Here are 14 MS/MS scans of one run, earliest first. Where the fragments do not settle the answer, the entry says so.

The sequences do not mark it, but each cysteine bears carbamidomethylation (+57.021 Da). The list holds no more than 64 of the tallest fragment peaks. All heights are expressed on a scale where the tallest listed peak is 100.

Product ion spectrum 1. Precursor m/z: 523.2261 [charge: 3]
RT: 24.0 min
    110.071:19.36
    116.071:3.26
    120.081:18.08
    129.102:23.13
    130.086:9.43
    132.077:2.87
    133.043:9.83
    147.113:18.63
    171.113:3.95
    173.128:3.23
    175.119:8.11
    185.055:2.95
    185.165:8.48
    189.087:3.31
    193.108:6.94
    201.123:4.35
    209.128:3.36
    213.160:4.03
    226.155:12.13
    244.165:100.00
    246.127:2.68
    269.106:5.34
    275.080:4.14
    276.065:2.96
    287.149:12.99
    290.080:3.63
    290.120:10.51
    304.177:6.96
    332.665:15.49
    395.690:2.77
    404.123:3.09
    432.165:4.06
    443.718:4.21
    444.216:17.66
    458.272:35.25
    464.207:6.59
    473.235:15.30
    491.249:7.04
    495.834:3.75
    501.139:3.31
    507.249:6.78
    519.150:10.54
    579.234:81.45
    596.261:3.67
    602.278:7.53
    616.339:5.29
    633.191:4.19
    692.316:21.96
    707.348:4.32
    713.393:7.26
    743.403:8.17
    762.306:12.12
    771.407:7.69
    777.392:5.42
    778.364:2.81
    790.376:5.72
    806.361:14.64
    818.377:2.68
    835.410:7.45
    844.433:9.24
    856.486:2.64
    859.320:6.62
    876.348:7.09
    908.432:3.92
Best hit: FRCDINCENDPK, 0.99
Elemental formula: C63H98N20O23S2
From protein: Alpha-galactosidase (NAGA, A0A671WXG3)
Measured neutral mass: 1566.656 Da
Ions assigned: 147.113: y1, 244.165: y2, 473.235: y4, 602.278: y5, 762.306: y6, 876.348: y7, 304.177: b2, 464.207: b3, 579.234: b4, 290.120: b4(2+), 692.316: b5, 806.361: b6, 129.102: y1-H2O, 130.086: y1-NH3, 226.155: y2-H2O, 859.320: y7-NH3, 287.149: b2-NH3, 778.364: a6, 275.080: internal NC, 276.065: internal CD, 290.080: internal CE, 404.123: internal NCE, 432.165: internal RCD, 519.150: internal CEND, 120.081: immonium F, 133.043: immonium C(cam)

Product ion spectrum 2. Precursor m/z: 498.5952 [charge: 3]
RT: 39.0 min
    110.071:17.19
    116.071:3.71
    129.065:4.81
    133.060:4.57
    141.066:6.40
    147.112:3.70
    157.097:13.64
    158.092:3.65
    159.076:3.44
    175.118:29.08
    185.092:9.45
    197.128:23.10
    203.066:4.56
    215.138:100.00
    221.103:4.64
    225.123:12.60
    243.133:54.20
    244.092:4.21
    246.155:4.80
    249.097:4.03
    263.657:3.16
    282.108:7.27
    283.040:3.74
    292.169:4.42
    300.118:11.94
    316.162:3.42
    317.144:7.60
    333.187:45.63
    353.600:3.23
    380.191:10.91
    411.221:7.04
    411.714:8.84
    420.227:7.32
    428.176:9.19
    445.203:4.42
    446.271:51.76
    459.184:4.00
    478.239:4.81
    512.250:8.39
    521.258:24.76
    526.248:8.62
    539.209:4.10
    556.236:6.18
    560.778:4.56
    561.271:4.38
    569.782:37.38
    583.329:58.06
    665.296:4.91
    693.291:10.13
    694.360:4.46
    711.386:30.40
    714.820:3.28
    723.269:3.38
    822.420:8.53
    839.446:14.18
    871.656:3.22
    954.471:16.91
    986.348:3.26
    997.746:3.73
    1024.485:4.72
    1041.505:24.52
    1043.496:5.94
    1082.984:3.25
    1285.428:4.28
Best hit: ELIPSDQQHLSAR, 0.99
Elemental formula: C63H104N20O22
From protein: Crystallin, lambda 1 (CRYL1, A0A671UE50)
Measured neutral mass: 1492.764 Da
Ions assigned: 175.118: y1, 246.155: y2, 333.187: y3, 446.271: y4, 583.329: y5, 292.169: y5(2+), 711.386: y6, 839.446: y7, 420.227: y7(2+), 954.471: y8, 1041.505: y9, 521.258: y9(2+), 569.782: y10(2+), 380.191: y10(3+), 243.133: b2, 158.092: y1-NH3, 316.162: y3-NH3, 694.360: y6-NH3, 822.420: y7-NH3, 411.221: y7-H2O(2+), 411.714: y7-NH3(2+), 1024.485: y9-NH3, 512.250: y9-H2O(2+), 560.778: y10-H2O(2+), 561.271: y10-NH3(2+), 225.123: b2-H2O, 215.138: a2, 141.066: internal SA-H2O, 157.097: internal PS-CO, 159.076: internal SA, 185.092: internal PS, 203.066: internal SD, 244.092: internal DQ, 282.108: internal PSD-H2O, 300.118: internal PSD, 428.176: internal PSDQ, 459.184: internal SDQQ, 556.236: internal PSDQQ, 693.291: internal PSDQQH, 110.071: immonium H

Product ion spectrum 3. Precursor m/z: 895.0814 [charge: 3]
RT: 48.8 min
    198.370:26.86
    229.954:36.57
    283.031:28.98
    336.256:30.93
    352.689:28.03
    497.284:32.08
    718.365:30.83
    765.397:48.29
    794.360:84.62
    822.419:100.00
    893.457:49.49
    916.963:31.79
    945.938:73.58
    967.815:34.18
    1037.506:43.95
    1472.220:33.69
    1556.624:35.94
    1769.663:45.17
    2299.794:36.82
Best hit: GHPGLQGM(+15.99)PGPSGPSGDTGSAGPNGPAGPR, 0.60; alternatively another sequence or form, 0.40
Measured neutral mass: 2682.222 Da
Ions assigned: 497.284: y5, 765.397: y8, 822.419: y9, 893.457: y10, 1037.506: y12, 794.360: b8

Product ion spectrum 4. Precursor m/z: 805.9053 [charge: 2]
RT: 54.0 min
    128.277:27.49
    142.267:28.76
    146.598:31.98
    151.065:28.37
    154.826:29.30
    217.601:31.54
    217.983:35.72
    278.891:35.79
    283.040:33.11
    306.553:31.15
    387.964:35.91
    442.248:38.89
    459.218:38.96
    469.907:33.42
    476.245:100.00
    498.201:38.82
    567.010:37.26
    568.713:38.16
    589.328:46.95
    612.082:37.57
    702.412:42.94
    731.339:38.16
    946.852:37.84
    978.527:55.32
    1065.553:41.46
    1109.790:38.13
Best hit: GTTGTQSEFIINNTK, 0.90
Elemental formula: C68H111N19O26
From protein: Filamin B (FLNB, A0A671XU40)
Measured neutral mass: 1609.796 Da
Ions assigned: 476.245: y4, 589.328: y5, 702.412: y6, 978.527: y8, 1065.553: y9, 459.218: y4-NH3

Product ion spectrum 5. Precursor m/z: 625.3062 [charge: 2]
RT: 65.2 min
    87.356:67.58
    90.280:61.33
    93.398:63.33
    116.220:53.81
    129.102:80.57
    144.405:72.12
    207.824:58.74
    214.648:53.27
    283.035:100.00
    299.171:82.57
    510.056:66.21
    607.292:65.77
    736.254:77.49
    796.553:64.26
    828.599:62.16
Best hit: ALNALCDGLM(+15.99)R, 0.60; alternatively another sequence or form, 0.40
Measured neutral mass: 1248.598 Da
Ions assigned: 607.292: y5, 299.171: b3

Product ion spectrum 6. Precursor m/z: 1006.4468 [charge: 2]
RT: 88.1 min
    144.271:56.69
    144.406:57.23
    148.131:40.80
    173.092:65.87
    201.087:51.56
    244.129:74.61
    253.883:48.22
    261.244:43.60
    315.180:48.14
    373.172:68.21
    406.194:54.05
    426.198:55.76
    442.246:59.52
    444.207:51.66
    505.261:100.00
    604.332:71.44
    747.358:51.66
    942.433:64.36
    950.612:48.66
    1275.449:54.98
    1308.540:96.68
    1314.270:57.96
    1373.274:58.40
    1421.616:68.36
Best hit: TAAEAFLENDDACVVDSGK, 0.99
Elemental formula: C83H130N22O34S
From protein: Zgc:152951 (zgc:152951, A0A671XD13)
Measured neutral mass: 2010.879 Da
Ions assigned: 406.194: y4, 505.261: y5, 604.332: y6, 1308.540: y12, 1421.616: y13, 173.092: b2, 244.129: b3, 373.172: b4, 444.207: b5, 426.198: b5-H2O, 201.087: internal AE

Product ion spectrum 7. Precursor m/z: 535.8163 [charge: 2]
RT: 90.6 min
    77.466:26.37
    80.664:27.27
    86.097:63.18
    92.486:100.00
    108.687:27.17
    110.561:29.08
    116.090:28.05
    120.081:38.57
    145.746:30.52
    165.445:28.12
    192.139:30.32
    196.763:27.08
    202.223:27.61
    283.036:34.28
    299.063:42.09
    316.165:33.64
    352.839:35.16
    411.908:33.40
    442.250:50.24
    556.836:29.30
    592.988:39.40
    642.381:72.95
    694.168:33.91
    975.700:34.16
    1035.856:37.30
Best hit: FPALPPLSTK, 0.60; alternatively another sequence or form, 0.40
Measured neutral mass: 1069.618 Da
Ions assigned: 642.381: y6, 316.165: b3, 86.097: immonium L/I, 120.081: immonium F

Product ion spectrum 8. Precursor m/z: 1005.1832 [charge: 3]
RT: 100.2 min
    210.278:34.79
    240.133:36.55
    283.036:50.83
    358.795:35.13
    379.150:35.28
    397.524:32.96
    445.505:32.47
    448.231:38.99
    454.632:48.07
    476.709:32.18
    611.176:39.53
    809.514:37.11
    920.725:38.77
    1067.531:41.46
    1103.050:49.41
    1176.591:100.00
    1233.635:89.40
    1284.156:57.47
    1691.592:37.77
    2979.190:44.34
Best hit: AAPAHTIFASNTSSLPISDIASSTNRLDR, 0.60; alternatively another sequence or form, 0.40
Measured neutral mass: 3012.528 Da
Ions assigned: 1067.531: y20(2+), 1103.050: y21(2+), 1176.591: y22(2+), 240.133: b3, 448.231: b5

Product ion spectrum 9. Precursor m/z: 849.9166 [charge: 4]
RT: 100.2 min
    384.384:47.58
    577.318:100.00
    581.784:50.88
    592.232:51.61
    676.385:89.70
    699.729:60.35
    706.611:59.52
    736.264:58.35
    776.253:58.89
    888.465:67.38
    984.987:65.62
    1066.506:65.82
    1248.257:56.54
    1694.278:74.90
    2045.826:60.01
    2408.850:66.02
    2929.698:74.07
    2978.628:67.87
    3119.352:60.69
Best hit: YTGQINAATPFTYPVPVRDDGNMPDVPAHPR, 0.60; alternatively another sequence or form, 0.40
Measured neutral mass: 3395.637 Da
Ions assigned: 577.318: y5, 676.385: y6, 888.465: y8, 984.987: y18(2+), 1066.506: y19(2+)

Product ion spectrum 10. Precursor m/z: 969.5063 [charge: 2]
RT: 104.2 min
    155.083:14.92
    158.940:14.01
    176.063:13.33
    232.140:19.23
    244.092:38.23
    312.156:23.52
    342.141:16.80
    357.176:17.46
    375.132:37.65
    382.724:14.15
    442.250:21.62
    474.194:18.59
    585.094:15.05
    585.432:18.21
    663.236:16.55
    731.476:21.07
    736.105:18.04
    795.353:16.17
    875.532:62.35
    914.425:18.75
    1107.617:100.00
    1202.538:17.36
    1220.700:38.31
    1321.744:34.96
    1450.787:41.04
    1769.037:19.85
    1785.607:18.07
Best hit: GGEMIETLTMGSTTLIRK, 0.90
Elemental formula: C81H144N22O28S2
From protein: Fatty acid-binding protein, liver-type (Q4QY75)
Measured neutral mass: 1936.998 Da
Ions assigned: 731.476: y6, 875.532: y8, 1107.617: y10, 1220.700: y11, 1321.744: y12, 1450.787: y13, 244.092: b3, 375.132: b4, 914.425: b9-H2O

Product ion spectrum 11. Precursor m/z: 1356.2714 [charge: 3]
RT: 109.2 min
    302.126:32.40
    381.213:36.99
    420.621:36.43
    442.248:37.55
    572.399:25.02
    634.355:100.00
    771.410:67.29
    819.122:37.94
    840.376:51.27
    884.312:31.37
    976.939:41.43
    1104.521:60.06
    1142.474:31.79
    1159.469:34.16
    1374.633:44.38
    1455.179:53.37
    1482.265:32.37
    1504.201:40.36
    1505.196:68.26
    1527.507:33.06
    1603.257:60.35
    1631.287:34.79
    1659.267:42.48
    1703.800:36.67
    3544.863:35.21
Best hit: DSCQGDSGGPVVCNGQLQGVVSWGYGCAERDHPGVYAK, 0.90
Elemental formula: C170H256N52O59S3
Measured neutral mass: 4065.792 Da
Ions assigned: 381.213: y3, 634.355: y6, 771.410: y7, 840.376: y15(2+), 976.939: y17(2+), 1104.521: y20(2+), 1374.633: y25(2+), 1504.201: y27(2+), 1659.267: y31(2+), 1159.469: b12

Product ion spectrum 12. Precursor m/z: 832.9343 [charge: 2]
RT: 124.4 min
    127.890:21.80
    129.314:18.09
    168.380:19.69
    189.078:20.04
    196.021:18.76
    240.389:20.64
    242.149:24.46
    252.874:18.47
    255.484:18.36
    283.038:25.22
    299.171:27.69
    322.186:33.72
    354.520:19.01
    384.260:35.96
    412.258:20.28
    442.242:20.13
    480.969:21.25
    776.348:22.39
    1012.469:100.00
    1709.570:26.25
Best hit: AGLGILQPTYDVDFR, 0.90
Elemental formula: C76H117N19O23
Measured neutral mass: 1663.854 Da
Ions assigned: 322.186: y2, 1012.469: y8, 242.149: b3, 299.171: b4, 412.258: b5, 384.260: a5

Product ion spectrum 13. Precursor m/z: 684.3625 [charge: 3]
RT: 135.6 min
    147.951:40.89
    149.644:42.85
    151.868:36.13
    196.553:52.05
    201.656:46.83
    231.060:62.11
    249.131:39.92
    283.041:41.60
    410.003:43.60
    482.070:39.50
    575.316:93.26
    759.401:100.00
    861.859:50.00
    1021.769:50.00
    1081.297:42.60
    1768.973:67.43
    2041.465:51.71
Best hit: DDAAPADLSPILLPSPPAYK, 0.60; alternatively another sequence or form, 0.40
Measured neutral mass: 2050.066 Da
Ions assigned: 575.316: y5, 759.401: y7, 231.060: b2

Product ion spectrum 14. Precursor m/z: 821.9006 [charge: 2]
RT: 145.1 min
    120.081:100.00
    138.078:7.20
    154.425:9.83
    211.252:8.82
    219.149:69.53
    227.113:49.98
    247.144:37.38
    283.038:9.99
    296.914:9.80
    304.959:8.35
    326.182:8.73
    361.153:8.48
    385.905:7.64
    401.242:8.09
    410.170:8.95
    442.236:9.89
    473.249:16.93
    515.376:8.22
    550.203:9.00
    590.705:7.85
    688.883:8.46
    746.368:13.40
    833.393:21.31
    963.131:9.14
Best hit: VFFDSTLSCIFVHA, 0.90
Elemental formula: C77H111N17O21S
From protein: Histamine N-methyltransferase (hnmt, A0A671XNE4)
Measured neutral mass: 1641.787 Da
Ions assigned: 227.113: y2, 326.182: y3, 473.249: y4, 746.368: y6, 833.393: y7, 247.144: b2, 219.149: a2, 361.153: internal LSC, 410.170: internal FFD, 120.081: immonium F

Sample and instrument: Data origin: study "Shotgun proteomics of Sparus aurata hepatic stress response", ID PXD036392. Source organism: Sparus aurata. The sample was digested using trypsin. Analysis was carried out on Q Exactive.